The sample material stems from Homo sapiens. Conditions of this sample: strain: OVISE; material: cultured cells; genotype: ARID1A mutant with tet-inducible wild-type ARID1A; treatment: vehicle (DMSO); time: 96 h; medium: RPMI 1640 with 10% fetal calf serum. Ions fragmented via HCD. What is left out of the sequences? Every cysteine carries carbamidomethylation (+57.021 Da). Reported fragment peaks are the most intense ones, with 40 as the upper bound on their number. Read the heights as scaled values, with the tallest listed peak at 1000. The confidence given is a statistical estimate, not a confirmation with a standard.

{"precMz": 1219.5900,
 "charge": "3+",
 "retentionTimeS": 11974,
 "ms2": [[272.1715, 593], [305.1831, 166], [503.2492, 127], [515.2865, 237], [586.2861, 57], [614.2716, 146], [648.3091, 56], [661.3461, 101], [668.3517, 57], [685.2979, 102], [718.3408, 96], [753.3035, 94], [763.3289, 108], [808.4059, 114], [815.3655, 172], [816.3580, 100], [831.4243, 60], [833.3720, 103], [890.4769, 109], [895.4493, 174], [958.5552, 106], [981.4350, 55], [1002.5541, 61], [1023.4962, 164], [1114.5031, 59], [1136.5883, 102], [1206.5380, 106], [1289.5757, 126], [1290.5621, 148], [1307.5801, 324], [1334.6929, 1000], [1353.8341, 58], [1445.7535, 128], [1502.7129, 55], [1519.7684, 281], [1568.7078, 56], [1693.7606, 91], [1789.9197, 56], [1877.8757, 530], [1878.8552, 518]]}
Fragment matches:
m/z 305.1831: y3 +GTK
m/z 661.3461: y6 +EQV
m/z 808.4059: y7 +F
m/z 895.4493: y8 +S
m/z 1023.4962: y9 +Q
m/z 1136.5883: y10 +I
m/z 1334.6929: y12 +PT
m/z 1519.7684: y14 +GQ
m/z 503.2492: b4
m/z 833.3720: b7 +ENS
m/z 1206.5380: b10 +PEF
m/z 1307.5801: b11 +T
m/z 515.2865: y5-NH3
m/z 1445.7535: y13-NH3
m/z 614.2716: b5-H2O
m/z 815.3655: b7-H2O
m/z 1289.5757: b11-H2O
m/z 1290.5621: b11-NH3
m/z 718.3408: internal-PYLETN
Top candidate: EPLYENSPEFTPYLETNLGQPTIQSFEQVGTK
Probability correct: 90%
Modifications: none | Chemical formula: C165H246N38O56 | Monoisotopic mass: 3655.7570 Da | Intensity explained: 56% | Bonds covered: 12 of 31 | Taxon: Homo sapiens | Measured neutral mass: 3655.748 Da